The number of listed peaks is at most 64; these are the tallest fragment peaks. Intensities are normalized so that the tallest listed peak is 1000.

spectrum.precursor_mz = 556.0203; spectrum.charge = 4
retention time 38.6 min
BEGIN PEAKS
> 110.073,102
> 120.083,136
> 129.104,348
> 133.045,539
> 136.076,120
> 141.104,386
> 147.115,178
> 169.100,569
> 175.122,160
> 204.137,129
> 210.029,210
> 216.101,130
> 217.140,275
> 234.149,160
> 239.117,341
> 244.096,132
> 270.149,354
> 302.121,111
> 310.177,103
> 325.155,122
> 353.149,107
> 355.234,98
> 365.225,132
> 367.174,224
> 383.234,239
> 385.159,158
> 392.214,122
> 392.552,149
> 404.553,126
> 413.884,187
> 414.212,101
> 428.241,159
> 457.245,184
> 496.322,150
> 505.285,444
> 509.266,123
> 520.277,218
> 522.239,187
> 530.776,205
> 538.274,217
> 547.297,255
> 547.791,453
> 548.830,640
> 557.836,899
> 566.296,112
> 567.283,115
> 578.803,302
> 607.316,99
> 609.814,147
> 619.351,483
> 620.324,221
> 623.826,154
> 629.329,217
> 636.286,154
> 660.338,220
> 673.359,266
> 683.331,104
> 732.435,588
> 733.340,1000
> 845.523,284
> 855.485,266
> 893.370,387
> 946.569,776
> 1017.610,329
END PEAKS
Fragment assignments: {"147.115": "y1 +K", "234.149": "y2 +S", "522.239": "y5 +C[Carbamidomethyl]GA", "636.286": "y6 +N", "733.340": "y7 +P", "367.174": "y7^2+", "893.370": "y8 +C[Carbamidomethyl]", "239.117": "b2 +TH", "855.485": "b7", "505.285": "b9^2+ +PG", "578.803": "b10^2+ +M[Oxidation]", "629.329": "b11^2+ +T", "567.283": "b15^3+", "129.104": "y1-H2O", "620.324": "b11-H2O^2+", "216.101": "int(GAS)", "302.121": "int(PGM[Oxidation])", "110.073": "H immonium", "120.083": "F immonium", "133.045": "C(cam) immonium"}
Sequences that fit:
- THFKLEVPGM[Oxidation]TAC[Carbamidomethyl]PNC[Carbamidomethyl]GASK (prob. 99%)
PTMs: oxidation on M10, carbamidomethylation on C13 and carbamidomethylation on C16 | Molecular formula: C93H149N27O30S3 | Calculated monoisotopic mass: 2220.0126 Da | Explained intensity: 33% | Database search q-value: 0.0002 | Taxon: Brochothrix thermosphacta | Stretches of unproven order: T1-H2, F3-V7, P8-G9, C16-A18

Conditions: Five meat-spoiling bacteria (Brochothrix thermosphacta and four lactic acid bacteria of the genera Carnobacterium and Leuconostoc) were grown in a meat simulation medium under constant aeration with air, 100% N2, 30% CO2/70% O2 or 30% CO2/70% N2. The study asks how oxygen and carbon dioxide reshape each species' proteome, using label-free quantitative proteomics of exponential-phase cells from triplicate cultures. Conditions of this sample: material: bacterial cells; medium: meat simulation medium; time: exponential growth phase. The proteins underwent trypsin digestion. Mass spectrometer: Q Exactive HF-X. Fragmentation method: HCD.